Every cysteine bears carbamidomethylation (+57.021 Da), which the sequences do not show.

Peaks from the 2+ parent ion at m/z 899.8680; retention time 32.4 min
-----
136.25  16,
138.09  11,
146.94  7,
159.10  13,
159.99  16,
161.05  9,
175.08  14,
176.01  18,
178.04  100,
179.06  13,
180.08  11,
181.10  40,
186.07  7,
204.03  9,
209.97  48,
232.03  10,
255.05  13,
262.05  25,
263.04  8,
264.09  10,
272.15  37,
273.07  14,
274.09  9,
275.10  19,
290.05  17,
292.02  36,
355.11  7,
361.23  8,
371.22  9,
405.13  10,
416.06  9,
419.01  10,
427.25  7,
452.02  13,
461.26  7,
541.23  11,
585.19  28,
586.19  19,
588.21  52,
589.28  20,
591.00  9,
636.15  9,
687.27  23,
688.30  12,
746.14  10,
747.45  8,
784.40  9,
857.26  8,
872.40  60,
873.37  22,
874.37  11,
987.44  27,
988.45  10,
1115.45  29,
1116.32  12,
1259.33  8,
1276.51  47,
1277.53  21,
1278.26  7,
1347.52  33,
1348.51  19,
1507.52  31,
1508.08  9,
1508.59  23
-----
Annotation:
175.08: y1
272.15: y2
371.22: y3
588.21: y5
687.27: y6
872.40: y8
987.44: y9
1276.51: y11
1347.52: y12
1507.52: y13
292.02: b2
452.02: b3
255.05: y2-NH3
1259.33: y11-NH3
275.10: b2-NH3
264.09: a2
589.28: y5 13C
688.30: y6 13C
873.37: y8 13C
988.45: y9 13C
1277.53: y11 13C
1348.51: y12 13C
Peptide: YQCACQ[Deamidated]DGQVGCVPR
Probability correct: 0.90
Runners-up: YQCACQDGQ[Deamidated]VGCVPR (0.10)
Chemical formula: C71H111N23O26S3; Explained intensity: 45%; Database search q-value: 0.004

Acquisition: Proteolysis was carried out with trypsin. The spectra were recorded with HCD fragmentation. Low-resolution MS/MS; allow 0.5 m/z on fragment masses.